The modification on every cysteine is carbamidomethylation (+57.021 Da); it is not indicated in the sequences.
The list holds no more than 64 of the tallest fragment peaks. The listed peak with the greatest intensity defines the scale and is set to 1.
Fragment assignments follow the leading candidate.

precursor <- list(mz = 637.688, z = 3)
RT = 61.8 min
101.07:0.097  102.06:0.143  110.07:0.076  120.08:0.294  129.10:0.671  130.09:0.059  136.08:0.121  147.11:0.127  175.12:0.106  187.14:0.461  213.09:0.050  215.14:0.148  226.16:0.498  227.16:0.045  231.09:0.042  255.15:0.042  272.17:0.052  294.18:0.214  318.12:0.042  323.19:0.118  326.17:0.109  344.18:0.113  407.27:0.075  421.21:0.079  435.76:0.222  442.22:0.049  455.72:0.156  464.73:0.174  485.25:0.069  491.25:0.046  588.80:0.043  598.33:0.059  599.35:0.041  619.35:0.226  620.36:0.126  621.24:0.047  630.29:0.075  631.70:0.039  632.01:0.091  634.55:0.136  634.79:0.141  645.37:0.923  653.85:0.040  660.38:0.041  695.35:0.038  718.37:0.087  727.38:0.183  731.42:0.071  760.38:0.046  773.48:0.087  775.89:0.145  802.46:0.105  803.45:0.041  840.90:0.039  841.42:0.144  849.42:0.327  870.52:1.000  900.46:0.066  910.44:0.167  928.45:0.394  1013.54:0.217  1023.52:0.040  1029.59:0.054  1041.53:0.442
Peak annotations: y1 175.12, y2 272.17, y5 645.37, y5²⁺ 323.19, y6 773.48, y7 870.52, y7²⁺ 435.76, b4 485.25, b5 598.33, b6 727.38, b7 841.42, b7²⁺ 421.21, b8 928.45, b8²⁺ 464.73, b9 1041.53, y2-NH3 255.15, b2-NH3²⁺ 120.08, b8-H2O 910.44, b8-H2O²⁺ 455.72, b9-H2O 1023.52, a8 900.46, a9 1013.54, precursor-NH3³⁺ 632.01, internal-PK 226.16, imm E 102.06, imm Y 136.08, internal-PK isotope 227.16
ID: VRNDLENSLPKPYLPR
Certainty: almost certain
Formula: C85H139N25O25; Bonds covered: 10 of 15; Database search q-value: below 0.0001; Precursor neutral mass: 1910.042 Da

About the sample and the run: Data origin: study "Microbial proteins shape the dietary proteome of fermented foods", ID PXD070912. The proteins were cleaved with trypsin. These are HCD spectra acquired on Orbitrap Exploris 480.